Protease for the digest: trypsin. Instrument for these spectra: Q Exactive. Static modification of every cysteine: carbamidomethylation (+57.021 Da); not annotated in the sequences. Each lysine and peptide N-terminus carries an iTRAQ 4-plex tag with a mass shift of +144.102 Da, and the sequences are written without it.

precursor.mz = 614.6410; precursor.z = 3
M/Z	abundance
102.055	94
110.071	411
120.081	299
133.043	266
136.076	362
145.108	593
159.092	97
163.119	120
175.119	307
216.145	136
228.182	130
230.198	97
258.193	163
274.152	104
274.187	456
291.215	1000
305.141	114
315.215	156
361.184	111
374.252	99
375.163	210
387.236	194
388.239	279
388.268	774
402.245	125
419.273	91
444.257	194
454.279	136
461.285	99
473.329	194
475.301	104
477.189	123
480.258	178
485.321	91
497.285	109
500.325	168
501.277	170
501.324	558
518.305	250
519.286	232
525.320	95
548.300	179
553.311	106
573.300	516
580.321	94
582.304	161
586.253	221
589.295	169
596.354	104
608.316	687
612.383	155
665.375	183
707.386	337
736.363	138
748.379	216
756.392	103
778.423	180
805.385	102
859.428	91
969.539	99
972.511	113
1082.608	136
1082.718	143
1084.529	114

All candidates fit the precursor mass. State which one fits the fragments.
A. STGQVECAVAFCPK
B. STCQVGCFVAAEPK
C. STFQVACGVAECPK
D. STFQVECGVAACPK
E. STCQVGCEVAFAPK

Answer: C
b and y ions that find a matching peak: 3 for A, 2 for B, 8 for C, 6 for D and 2 for E.

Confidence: firm
Peak assignments: {"102.055": "Imm-E", "120.081": "Imm-F", "133.043": "Imm-C(cam)", "145.108": "whole tag", "274.187": "y1-NH3", "291.215": "y1", "388.268": "y2", "480.258": "b3", "548.300": "y3", "580.321": "a4", "608.316": "b4", "707.386": "b5", "748.379": "y5", "778.423": "b6"}